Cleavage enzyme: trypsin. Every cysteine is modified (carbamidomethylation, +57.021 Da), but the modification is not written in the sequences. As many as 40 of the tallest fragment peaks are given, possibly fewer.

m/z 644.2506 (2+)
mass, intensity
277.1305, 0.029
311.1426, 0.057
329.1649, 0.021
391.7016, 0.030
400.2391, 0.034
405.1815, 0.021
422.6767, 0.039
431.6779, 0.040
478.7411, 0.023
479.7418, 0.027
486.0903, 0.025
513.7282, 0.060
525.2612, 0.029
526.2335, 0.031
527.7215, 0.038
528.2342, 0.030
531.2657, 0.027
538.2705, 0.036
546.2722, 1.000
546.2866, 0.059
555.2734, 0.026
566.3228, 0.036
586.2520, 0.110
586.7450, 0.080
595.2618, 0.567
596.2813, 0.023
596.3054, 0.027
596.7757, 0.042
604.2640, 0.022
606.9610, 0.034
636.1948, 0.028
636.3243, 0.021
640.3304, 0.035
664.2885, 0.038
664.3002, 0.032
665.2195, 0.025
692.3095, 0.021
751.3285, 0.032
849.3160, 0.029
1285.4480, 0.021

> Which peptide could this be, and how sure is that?
1. YFQSPS[Phospho]RS[Phospho]R - good

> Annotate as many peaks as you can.
595.2618 precursor-H3PO4++ | 513.7282 y8-H3PO4++ | 311.1426 b2 | 664.2885 y5-H3PO4 | 400.2391 y3-H3PO4 | 751.3285 y6-H3PO4 | 526.2335 b4 | 849.3160 y6 | 665.2195 y4 | 692.3095 b6-H3PO4

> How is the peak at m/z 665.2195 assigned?
m/z 665.2195 is labelled y4, which refers to the last 4 residues (SRSR), charge 1+.

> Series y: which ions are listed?
y4 and y6.